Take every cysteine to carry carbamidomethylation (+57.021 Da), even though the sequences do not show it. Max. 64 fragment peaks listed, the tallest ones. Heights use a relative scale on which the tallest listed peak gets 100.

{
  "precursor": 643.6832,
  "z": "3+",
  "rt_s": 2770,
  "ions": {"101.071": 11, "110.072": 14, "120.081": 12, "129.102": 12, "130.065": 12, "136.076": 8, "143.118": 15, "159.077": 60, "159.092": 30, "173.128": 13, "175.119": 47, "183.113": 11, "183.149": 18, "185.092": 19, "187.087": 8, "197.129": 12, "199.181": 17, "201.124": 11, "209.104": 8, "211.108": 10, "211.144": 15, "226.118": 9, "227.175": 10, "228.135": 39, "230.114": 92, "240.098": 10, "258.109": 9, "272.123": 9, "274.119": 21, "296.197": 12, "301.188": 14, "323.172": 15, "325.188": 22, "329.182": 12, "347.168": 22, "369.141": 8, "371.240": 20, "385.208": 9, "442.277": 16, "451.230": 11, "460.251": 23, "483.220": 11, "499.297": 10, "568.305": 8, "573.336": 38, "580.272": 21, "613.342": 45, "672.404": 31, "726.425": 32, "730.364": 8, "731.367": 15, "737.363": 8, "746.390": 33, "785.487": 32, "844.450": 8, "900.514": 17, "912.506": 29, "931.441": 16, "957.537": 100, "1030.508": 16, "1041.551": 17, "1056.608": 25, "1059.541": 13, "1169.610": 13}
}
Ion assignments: y1+ = 175.119, y3+ = 371.240, y4+ = 499.297, y5+ = 613.342, y6+ = 726.425, y7+ = 912.506, y8+ = 1041.551, y9+ = 1169.610, y12++ = 746.390, b2+ = 228.135, b3+ = 325.188, b2-NH3+ = 211.108, internal PPQ = 323.172, internal PPQQ = 451.230, internal PQQE = 483.220, internal PPQQE = 580.272, Q immonium = 101.071, W immonium = 159.092
First choice: INPLPPQQEWINQPVR
Est. probability: 98%
Next best: n/a
Modified residues: none | Matched intensity: 32% | Bonds covered: 11 of 15 | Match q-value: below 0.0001 | Measured neutral mass: 1928.028 Da | Residues the ladder does not order: I1-N2, P5-Q7, P14-V15

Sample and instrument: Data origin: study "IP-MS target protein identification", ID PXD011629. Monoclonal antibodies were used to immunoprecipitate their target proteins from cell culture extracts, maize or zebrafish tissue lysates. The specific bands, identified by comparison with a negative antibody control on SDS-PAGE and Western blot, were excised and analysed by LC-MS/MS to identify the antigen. Recorded for this sample: material: SDS-PAGE gel band of immunoprecipitate; treatment: immunoprecipitation with monoclonal antibody; extract: antibody pull-down, in-gel digest. Enzymatic digestion was performed using trypsin. The data were collected using HCD fragmentation.